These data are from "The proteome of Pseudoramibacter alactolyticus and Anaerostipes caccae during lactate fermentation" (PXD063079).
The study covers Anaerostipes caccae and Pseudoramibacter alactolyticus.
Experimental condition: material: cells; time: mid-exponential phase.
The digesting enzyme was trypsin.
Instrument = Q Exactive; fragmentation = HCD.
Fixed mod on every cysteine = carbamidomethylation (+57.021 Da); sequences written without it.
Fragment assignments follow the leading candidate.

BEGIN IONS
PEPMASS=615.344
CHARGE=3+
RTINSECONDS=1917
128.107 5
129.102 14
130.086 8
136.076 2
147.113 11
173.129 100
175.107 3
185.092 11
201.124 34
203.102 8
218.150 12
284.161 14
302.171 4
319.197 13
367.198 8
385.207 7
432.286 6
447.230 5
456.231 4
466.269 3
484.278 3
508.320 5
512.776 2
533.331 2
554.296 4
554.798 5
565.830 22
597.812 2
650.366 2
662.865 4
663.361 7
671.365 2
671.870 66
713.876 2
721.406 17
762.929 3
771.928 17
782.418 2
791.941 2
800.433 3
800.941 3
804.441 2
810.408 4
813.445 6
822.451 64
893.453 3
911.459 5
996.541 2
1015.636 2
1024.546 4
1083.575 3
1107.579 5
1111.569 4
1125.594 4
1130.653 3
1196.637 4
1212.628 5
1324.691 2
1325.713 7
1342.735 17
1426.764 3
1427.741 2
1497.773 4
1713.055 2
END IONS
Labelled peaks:
| m/z | ion |
|---|---|
| 129.10 | y1-H2O |
| 130.09 | y1-NH3 |
| 147.11 | y1 |
| 173.13 | a2 |
| 175.11 | int(TT-CO) |
| 185.09 | int(TT-H2O) |
| 201.12 | b2 |
| 203.10 | int(TT) |
| 218.15 | y2 |
| 284.16 | b3-H2O |
| 302.17 | b3 |
| 319.20 | y3 |
| 385.21 | b4-H2O |
| 432.29 | y4 |
| 484.28 | b5-H2O |
| 508.32 | y9++ |
| 533.33 | y5 |
| 565.83 | y10++ |
| 597.81 | b11-H2O++ |
| 662.87 | y12-H2O++ |
| 663.36 | y12-NH3++ |
| 671.87 | y12++ |
| 721.41 | y13++ |
| 762.93 | y14-H2O++ |
| 771.93 | y14++ |
| 813.45 | y15-H2O++ |
| 822.45 | y15++ |
| 1015.64 | y9 |
| 1130.65 | y10 |
| 1212.63 | b11 |
| 1325.71 | y12-NH3 |
| 1342.74 | y12 |
Candidate: TVTTVPDDRLNVTLTAK
Est. probability: 0.99
Modifications: none | Matched intensity: 83% | Source protein: Repeat protein (ANACAC_01693, B0MDQ0) | Protein positions: 420-436 | Measured neutral mass: 1843.010 Da | Order taken from the database: T1-V2, P6-D7, R9-N11